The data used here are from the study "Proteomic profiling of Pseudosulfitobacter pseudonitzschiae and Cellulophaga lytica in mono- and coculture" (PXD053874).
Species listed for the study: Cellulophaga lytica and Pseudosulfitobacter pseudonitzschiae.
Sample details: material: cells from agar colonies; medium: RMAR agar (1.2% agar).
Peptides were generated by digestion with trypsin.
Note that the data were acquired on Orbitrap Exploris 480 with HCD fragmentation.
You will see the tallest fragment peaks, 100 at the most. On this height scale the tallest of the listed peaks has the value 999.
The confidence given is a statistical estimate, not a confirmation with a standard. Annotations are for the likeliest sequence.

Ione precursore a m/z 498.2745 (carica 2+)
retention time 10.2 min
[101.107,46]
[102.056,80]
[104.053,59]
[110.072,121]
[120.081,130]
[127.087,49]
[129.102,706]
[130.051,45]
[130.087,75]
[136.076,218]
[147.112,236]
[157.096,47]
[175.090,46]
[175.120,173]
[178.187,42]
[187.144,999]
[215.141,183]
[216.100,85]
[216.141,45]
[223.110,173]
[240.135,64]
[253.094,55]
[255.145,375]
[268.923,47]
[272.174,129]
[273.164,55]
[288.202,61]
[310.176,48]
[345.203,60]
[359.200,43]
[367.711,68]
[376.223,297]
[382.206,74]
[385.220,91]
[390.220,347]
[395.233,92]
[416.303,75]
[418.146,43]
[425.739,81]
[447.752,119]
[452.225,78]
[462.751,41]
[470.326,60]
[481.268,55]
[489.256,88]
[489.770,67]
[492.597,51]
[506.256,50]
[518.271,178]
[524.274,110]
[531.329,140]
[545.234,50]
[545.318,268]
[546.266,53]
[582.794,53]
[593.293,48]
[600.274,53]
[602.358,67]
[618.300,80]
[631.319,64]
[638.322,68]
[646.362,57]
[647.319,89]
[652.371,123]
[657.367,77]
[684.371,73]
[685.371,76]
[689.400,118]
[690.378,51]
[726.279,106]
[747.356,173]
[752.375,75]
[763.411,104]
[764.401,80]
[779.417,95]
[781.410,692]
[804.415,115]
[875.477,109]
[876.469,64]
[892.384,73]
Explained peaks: y1 +K = 147.112 | y3 +TF = 395.233 | y4 +E = 524.274 | y5 +K = 652.371 | y6 +E = 781.410 | y7++ +I = 447.752 | b2 +TI = 215.141 | y1-H2O = 129.102 | y1-NH3 = 130.087 | y4-H2O = 506.256 | y6-H2O = 763.411 | y6-H2O++ = 382.206 | y7-H2O = 876.469 | a2 = 187.144 | precursor-NH3++ = 489.770 | imm. K = 101.107 | imm. E = 102.056 | imm. F = 120.081
Interpretation: TIEKETFK (0.99)
Modifications: none; Theoretical neutral mass: 994.5335 Da; Error: +0.9 ppm; Share of listed intensity explained: 40%; Cleavages seen: 6 of 7; Taxon: Cellulophaga lytica; Observed mass: 994.534 Da; Order taken from the database: T6-F7